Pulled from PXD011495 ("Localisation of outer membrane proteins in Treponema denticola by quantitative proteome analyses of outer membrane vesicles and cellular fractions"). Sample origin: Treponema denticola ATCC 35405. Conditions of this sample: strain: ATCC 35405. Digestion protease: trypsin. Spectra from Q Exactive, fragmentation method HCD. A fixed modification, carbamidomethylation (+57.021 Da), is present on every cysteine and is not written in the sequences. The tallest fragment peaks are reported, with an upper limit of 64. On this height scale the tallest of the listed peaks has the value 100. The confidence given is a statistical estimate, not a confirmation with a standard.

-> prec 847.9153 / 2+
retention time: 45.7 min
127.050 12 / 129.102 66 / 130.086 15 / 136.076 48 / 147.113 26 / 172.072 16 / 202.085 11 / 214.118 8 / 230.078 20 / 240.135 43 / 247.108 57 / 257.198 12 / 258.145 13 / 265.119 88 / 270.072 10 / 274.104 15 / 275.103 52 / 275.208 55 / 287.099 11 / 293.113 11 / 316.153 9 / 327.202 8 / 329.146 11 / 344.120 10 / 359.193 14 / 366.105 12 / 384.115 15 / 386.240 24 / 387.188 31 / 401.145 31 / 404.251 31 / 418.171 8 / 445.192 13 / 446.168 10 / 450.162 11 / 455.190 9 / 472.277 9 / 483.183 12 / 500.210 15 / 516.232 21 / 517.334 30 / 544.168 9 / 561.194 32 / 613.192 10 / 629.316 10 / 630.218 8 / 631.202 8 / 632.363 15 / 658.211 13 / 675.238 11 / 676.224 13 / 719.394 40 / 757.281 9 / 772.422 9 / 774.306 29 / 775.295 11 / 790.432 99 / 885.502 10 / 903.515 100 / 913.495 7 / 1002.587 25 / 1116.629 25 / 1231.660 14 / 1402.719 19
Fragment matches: 147.113 y1 +K; 275.208 y2 +K; 404.251 y3 +E; 517.334 y4 +I; 632.363 y5 +D; 719.394 y6 +S; 790.432 y7 +A; 903.515 y8 +I; 1002.587 y9 +V; 1116.629 y10 +N; 1231.660 y11 +D; 1402.719 y13 +GN; 293.113 b2 +EY; 129.102 y1-H2O; 130.086 y1-NH3; 257.198 y2-H2O; 386.240 y3-H2O; 772.422 y7-H2O; 885.502 y8-H2O; 275.103 b2-H2O; 446.168 b4-H2O; 561.194 b5-H2O; 675.238 b6-H2O; 676.224 b6-NH3; 774.306 b7-H2O; 775.295 b7-NH3; 265.119 a2; 172.072 internal GN; 214.118 internal NV; 230.078 internal ND; 240.135 internal EK-H2O; 258.145 internal EK; 274.104 internal ASD; 287.099 internal GND; 316.153 internal SDI; 327.202 internal NVI; 329.146 internal DNV; 344.120 internal NDN; 387.188 internal IASD; 401.145 internal GNDN; 445.192 internal SDIE; 450.162 internal YGND; 136.076 Imm-Y
Putative peptide: EYGNDNVIASDIEKK
Confidence: confident
Other contenders: none found
Formula: C72H115N19O28 | Monoisotopic mass: 1693.8159 Da | Error: +0.1 ppm | Share of listed intensity explained: 81% | Organism: Treponema denticola | Precursor neutral mass: 1693.816 Da | Residues whose order the peaks leave open: E1-Y2, G3-N4